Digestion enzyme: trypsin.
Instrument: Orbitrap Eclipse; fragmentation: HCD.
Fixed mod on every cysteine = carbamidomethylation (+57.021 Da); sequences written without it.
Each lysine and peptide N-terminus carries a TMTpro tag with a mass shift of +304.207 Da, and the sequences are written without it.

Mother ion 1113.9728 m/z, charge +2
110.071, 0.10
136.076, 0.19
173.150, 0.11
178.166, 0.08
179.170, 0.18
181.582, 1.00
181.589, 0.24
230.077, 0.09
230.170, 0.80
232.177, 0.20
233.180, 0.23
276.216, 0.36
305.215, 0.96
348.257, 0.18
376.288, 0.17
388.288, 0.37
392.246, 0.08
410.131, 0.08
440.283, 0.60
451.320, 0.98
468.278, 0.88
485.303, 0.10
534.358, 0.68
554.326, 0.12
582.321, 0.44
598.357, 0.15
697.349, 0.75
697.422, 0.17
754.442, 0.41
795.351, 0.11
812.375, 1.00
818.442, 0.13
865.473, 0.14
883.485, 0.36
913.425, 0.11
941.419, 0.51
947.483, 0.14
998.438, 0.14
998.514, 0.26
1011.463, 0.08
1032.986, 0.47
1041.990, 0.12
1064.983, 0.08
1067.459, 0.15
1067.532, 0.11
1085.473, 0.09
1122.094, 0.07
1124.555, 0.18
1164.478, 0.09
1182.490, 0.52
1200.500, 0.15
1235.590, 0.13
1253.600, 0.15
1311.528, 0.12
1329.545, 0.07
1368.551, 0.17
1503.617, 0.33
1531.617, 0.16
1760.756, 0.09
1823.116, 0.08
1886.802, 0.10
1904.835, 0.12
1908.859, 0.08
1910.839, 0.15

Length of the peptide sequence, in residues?
It contains 13 residues.

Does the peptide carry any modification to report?
Yes, record phosphorylation on S7 and oxidation on M12.

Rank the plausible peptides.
{"YNDDEGS(ph)DEGYM(ox)K": "confident"}

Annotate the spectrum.
136.076: Imm-Y | 230.077: ND internal | 305.215: tag ion | 440.283: a(1) | 451.320: y(1) | 468.278: b(1) | 534.358: y(2)-CH4SO | 554.326: a(2) | 582.321: b(2) | 598.357: y(2) | 697.349: b(3) | 697.422: y(3)-CH4SO | 754.442: y(4)-CH4SO | 795.351: b(4)-NH3 | 812.375: b(4) | 818.442: y(4) | 883.485: y(5)-CH4SO | 913.425: a(5) | 941.419: b(5) | 947.483: y(5) | 998.438: b(6) | 998.514: y(6)-CH4SO | 1064.983: parent-H3PO4 2+ | 1067.459: b(7)-H3PO4 | 1182.490: b(8)-H3PO4 | 1311.528: b(9)-H3PO4 | 1368.551: b(10)-H3PO4 | 1531.617: b(11)-H3PO4